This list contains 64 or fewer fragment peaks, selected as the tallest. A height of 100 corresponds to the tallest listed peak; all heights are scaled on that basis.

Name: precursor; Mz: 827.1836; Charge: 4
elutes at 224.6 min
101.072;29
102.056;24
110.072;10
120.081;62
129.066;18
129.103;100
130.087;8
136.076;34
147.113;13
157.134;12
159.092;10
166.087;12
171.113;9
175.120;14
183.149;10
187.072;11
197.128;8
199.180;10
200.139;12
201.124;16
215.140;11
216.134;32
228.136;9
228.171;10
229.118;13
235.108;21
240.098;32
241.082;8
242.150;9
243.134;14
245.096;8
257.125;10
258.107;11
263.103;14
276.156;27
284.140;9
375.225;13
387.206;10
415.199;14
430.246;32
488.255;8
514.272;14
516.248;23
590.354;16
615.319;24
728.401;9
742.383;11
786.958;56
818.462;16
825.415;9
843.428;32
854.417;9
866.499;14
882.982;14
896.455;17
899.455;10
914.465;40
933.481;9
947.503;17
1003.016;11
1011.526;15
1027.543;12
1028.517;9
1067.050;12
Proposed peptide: TPM[Oxidation]GIVLDALEQQEEGINRLTDYISKVKE
Assignment confidence: high, 90%
PTMs: oxidation on M3 | Elemental formula: C143H237N37O50S | Monoisotopic mass: 3304.6861 Da | Precursor error: +5.8 ppm | Explained intensity: 40% | Bond coverage: 14 of 28 | From protein: PRA1 family protein 3 (ARL6IP5, O75915) | Organism: Homo sapiens | Residues the ladder does not order: T1-I5, E11-Q12, G16-D22, Y23-I24, S25-K26, K28-E29
Fragment matches: [(101.07, "immonium Q"), (102.06, "immonium E"), (136.08, "immonium Y"), (171.11, "a2"), (276.16, "y2"), (375.23, "y3"), (415.20, "internal PM[Oxidation]GI"), (488.26, "a5"), (514.27, "internal PM[Oxidation]GIV"), (516.25, "b5"), (590.35, "y5"), (615.32, "b6"), (728.40, "b7"), (818.46, "y14++"), (825.42, "b8-H2O"), (843.43, "b8"), (866.50, "y7"), (882.98, "y15++"), (896.46, "b9-H2O"), (914.47, "b9"), (947.50, "y16++"), (1003.02, "y17-NH3++"), (1011.53, "y17++"), (1027.54, "b10"), (1067.05, "y18-NH3++")]

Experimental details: Organism: Homo sapiens. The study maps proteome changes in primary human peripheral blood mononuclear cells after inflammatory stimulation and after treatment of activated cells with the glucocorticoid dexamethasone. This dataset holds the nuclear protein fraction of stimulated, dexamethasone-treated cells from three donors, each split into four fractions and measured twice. Recorded for this sample: material: peripheral blood mononuclear cells; treatment: inflammatory stimulation plus dexamethasone; extract: nuclear proteins; method: Q Exactive LC-MS/MS. The peptide ions were fragmented by HCD.